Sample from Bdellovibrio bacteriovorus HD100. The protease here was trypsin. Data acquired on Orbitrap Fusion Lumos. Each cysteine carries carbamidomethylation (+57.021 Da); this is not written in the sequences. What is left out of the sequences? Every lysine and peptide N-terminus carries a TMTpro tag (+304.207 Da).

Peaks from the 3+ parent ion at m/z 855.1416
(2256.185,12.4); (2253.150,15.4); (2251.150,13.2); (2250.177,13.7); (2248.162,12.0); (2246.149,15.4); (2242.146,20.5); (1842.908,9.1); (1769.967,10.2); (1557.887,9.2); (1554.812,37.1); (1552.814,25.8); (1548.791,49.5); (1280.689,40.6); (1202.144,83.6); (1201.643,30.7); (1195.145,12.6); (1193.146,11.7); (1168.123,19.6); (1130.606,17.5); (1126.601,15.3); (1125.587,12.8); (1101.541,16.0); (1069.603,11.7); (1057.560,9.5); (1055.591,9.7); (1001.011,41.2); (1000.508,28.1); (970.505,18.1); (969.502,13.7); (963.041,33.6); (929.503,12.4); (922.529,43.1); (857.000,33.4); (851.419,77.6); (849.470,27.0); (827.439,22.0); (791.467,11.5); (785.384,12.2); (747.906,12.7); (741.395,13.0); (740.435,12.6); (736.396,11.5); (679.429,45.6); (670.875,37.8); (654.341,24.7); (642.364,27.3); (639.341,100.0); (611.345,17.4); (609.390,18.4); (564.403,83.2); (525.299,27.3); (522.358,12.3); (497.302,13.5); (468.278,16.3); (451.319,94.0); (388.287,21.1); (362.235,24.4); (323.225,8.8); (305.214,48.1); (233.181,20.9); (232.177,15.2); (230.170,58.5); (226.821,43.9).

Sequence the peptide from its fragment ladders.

The neutral mass calculated from the precursor m/z 855.1416 and charge 3+ is 2562.403 Da.

Take water plus a proton (19.018) as the start and read the y series from the C-terminus:
y1 451.319: +432.301 = K(+304.21)
y2 564.403: +113.084 = L/I
y3 679.429: +115.026 = D
y5 922.529: +243.100 = a gap that fits D + Q, or E + N, or G + W (order open)
y6 1069.603: +147.074 = F
y(n) 1280.689: +211.086 = a gap that fits N + P (order open)
From the last y ion to the intact peptide (MH+): 1282.72 = a gap, not read here

With a proton (1.007) as the starting point, the b ladder from the N-terminus reads:
b1 362.235: +361.228 = G with the terminal +304.21
b2 525.299: +163.064 = Y
b3 639.341: +114.042 = N
b4 736.396: +97.055 = P
b5 851.419: +115.023 = D

Between the cleavages of b 851.419 and y 1280.689, by the precursor mass: 432.31 = K(+304.21)

Combined: GYNPDK[211.086 Da]F[243.100 Da]DLK. These steps give only the mass of each gap. L stands for leucine or isoleucine, which have the same mass.

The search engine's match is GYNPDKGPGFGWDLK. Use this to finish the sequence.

211.086 Da is GPG, whose residues add up to 211.096.
243.100 Da is GW, whose residues add up to 243.101.
Peptide mass: 2562.405 Da (calculated).

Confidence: confident
Identified fragments: [(305.214, "whole tag"), (362.235, "b1"), (451.319, "y1"), (497.302, "a2"), (525.299, "b2"), (564.403, "y2"), (611.345, "a3"), (639.341, "b3"), (642.364, "b6++"), (670.875, "b7++"), (679.429, "y3"), (736.396, "b4"), (747.906, "b9++"), (849.470, "precursor-NH3+++"), (851.419, "b5"), (857.000, "y10++"), (922.529, "y5"), (963.041, "y12++"), (1000.508, "b13++"), (1001.011, "b13++ iso1"), (1069.603, "y6"), (1280.689, "y9")]
Likely co-fragmented peptide: YADMLAMSAK (2+, m/z 854.97): y2 522.358, y3 609.390, b3 654.341, b4 785.384, b6 969.502, y7 1055.591